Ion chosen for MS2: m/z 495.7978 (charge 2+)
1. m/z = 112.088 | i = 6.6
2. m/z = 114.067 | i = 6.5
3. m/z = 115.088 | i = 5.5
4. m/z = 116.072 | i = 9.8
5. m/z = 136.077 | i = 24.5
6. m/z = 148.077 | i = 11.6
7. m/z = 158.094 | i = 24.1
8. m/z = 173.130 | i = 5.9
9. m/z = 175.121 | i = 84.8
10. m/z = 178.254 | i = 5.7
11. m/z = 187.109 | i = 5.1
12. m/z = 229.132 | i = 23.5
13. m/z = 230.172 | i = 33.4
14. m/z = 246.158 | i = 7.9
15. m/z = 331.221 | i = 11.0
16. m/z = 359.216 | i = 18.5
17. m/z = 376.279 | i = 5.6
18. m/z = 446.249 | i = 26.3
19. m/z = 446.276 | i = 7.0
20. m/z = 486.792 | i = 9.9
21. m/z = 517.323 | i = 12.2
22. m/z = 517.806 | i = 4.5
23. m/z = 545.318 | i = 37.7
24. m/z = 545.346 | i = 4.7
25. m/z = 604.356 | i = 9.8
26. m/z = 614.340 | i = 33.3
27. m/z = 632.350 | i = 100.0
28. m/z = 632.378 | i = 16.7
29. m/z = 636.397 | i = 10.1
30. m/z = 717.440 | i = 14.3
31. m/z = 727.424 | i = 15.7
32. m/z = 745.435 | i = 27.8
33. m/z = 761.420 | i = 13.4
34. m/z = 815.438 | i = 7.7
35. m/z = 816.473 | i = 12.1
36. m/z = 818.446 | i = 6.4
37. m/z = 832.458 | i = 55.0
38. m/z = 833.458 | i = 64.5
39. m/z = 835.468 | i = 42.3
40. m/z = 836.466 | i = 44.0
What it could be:
- [TMT6plex]-ESVSIAR [99%]
Elemental formula: C39[13C]4H76N11[15N]O14; Theoretical neutral mass: 989.5708 Da; Precursor error: +10.3 ppm; Share of listed intensity explained: 63%; Bonds covered: 6 of 6; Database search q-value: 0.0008; From protein: Cobalamin B12-binding domain protein (Dhaf_0195, B8FZI0); Observed mass: 989.581 Da; Stretches of unproven order: none
Peak identities: 632.350 = b4, 175.121 = y1, 545.318 = b3, 230.172 = whole tag, 614.340 = b4-H2O, 745.435 = b5, 446.249 = b2, 158.094 = y1-NH3, 229.132 = y2-NH3, 359.216 = b1, 632.378 = y6, 727.424 = b5-H2O, 717.440 = a5, 517.323 = a3, 816.473 = b6, 331.221 = a1, 486.792 = precursor-H2O++, 604.356 = a4, 246.158 = y2, 446.276 = y4, 112.088 = R-NH3 immonium, 187.109 = int(SV), 545.346 = y5

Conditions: Organism: Desulfitobacterium hafniense DCB-2. Sample conditions: strain: DCB-2; material: cells; extract: OFF-Gel peptide fraction; fraction: 06. The peptides come from proteins digested with trypsin. Mass spectrometer Orbitrap Fusion Lumos, fragmentation HCD.